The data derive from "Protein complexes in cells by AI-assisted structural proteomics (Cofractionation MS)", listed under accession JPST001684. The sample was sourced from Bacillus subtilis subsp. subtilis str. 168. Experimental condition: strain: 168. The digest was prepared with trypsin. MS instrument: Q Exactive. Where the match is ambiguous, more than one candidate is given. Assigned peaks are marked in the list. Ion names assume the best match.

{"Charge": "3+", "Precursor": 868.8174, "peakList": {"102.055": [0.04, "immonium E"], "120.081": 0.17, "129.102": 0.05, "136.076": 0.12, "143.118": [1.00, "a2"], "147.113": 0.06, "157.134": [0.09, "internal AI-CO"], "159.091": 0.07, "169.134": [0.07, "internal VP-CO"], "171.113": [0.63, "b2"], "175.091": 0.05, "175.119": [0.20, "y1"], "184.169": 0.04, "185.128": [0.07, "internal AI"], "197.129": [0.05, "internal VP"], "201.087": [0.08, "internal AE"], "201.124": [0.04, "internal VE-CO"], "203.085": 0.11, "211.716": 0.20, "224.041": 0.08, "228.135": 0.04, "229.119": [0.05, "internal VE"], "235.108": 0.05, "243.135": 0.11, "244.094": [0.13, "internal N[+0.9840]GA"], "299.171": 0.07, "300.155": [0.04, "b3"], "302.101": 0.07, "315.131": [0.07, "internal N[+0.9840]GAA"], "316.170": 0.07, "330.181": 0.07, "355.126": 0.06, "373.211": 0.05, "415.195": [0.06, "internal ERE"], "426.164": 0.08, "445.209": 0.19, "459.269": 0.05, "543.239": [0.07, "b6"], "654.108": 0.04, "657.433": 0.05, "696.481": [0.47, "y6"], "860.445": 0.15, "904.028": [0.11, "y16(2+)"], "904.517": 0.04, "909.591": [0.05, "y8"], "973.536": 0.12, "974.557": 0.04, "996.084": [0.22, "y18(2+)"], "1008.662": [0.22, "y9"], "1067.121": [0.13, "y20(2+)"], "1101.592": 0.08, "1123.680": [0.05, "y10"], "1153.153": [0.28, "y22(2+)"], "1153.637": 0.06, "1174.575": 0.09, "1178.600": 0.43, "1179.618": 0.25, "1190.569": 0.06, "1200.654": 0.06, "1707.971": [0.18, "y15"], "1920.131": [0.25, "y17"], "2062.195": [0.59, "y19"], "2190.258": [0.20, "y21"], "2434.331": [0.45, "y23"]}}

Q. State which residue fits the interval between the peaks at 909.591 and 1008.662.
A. The gap amounts to 99.071; the matching residue is valine (V) at residue mass 99.068.

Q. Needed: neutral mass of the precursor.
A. 2603.430 Da, calculated as (m/z − 1.00728) × 3.

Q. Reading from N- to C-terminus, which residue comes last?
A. R = arginine.

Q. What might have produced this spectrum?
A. {"AVEN[+0.9840]GAAAIVAEREVDVNVPVIIVR": "very strong"}

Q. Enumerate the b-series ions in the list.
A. b2, b3 and b6.

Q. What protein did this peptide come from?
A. UDP-N-acetylmuramoyl-L-alanyl-D-glutamate--2,6-diaminopimelate ligase (murE, Q03523), residues 57 to 81.